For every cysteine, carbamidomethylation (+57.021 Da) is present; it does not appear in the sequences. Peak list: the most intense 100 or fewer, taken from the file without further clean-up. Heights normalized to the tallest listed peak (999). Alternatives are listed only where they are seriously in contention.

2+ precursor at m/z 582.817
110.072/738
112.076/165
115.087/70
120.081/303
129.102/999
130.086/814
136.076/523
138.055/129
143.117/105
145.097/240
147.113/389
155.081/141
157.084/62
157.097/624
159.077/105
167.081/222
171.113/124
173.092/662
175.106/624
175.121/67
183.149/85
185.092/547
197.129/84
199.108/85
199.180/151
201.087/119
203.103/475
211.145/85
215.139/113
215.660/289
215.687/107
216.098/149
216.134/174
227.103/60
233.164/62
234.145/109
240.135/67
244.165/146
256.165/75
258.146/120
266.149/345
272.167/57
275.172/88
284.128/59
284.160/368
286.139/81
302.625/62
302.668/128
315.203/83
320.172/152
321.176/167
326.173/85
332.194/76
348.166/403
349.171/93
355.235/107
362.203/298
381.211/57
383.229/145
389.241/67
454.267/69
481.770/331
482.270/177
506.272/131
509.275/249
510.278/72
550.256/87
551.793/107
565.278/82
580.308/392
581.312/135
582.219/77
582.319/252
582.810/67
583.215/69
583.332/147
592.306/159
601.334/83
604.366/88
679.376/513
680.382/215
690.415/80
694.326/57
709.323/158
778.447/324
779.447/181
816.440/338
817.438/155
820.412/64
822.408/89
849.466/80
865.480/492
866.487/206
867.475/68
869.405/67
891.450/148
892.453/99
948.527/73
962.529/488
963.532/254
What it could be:
1) TTPSVVAFSQK: 0.99
Modifications: none; Molecular formula: C52H85N13O17; Share of listed intensity explained: 49%; Cleavages seen: 9 of 10; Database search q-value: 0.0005; Order not fixed by the main ion series: none
Fragment annotation: y_1 147.113, y_2 275.172, y_3 362.203, y_4 509.275, y_5 580.308, y_6 679.376, y_7 778.447, y_8 865.480, y_9 962.529, y_9++ 481.770, b_2 203.103, y_1-H2O 129.102, y_1-NH3 130.086, y_2-NH3 258.146, y_7-NH3++ 381.211, b_2-H2O 185.092, a_2 175.106, int. PSV-H2O 266.149, int. PSV 284.160, int. TPS 286.139, int. PSVV 383.229, int. PSVVA 454.267, int. PSVVAF 601.334, immonium F 120.081, y_9++ M+1 482.270, y_4 M+1 510.278, y_5 M+1 581.312, y_6 M+1 680.382, y_7 M+1 779.447, y_8 M+1 866.487, y_9 M+1 963.532

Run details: The origin of the sample is Brachypodium distachyon. Digestion protease: trypsin. How were the spectra acquired? On Q Exactive HF, using HCD.